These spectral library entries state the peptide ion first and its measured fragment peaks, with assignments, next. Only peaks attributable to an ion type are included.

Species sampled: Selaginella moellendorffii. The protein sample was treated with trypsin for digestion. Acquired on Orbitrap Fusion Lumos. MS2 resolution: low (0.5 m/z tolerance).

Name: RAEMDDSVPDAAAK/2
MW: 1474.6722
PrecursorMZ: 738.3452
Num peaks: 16
360.27 150 y4
572.52 396 y6
573.51 134 y6 M+1
603.38 242 b5
671.48 133 y7
718.46 349 b6
728.93 538 precursor-H2O^2
758.61 223 y8
873.63 248 y9
886.59 164 b8-H2O
904.60 999 b8
905.58 229 b8 M+1
988.76 118 y10
1116.58 578 b10
1117.67 262 b10 M+1
1258.77 128 b12
Chance of being right: 99%

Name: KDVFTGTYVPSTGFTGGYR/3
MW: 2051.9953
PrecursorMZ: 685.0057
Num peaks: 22
452.39 89 y4
453.35 22 y4 M+1
490.44 27 b4
506.61 201 b9^2
513.03 236 y10-H2O^2
522.10 999 y10^2
553.45 72 y5
640.16 129 b12-H2O^2
649.14 95 b12^2
668.77 123 b13-H2O^2
700.54 77 y6
701.58 26 y6 M+1
757.56 157 y7
758.58 65 y7 M+1
801.88 153 b15^2
912.68 196 b8
913.65 118 b8 M+1
945.65 35 y9
1011.77 589 b9
1012.72 387 b9 M+1
1042.71 412 y10
1043.69 212 y10 M+1
Chance of being right: 99%

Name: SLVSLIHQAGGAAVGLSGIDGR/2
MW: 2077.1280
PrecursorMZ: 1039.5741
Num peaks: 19
774.62 465 y8
873.77 286 y9
878.76 354 b8
890.26 352 y19^2
944.81 473 y10
949.82 362 b9
997.79 450 y11-H2O
1006.69 725 b10
1015.88 304 y11
1129.92 649 y13
1130.96 305 y13 M+1
1200.91 999 y14
1201.98 457 y14 M+1
1206.06 296 b13
1305.04 472 b14
1329.03 556 y15
1466.06 988 y16
1467.05 332 y16 M+1
1847.32 378 b20
Chance of being right: 99%

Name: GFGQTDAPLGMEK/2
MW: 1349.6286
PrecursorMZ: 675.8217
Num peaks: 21
473.35 41 b5-H2O
491.42 64 b5
565.12 244 y11-H2O^2
574.00 179 y11^2
588.39 47 b6-H2O
606.43 96 b6
607.42 32 b6 M+1
649.47 47 a7
656.59 55 y6-H2O
667.31 999 precursor-H2O^2
745.62 307 y7
860.62 423 y8
861.63 112 y8 M+1
869.54 36 b9-H2O
887.62 58 b9
961.70 543 y9
962.71 172 y9 M+1
1057.67 42 b11-H2O
1075.76 93 b11
1146.78 82 y11
1204.78 64 b12
Chance of being right: 99%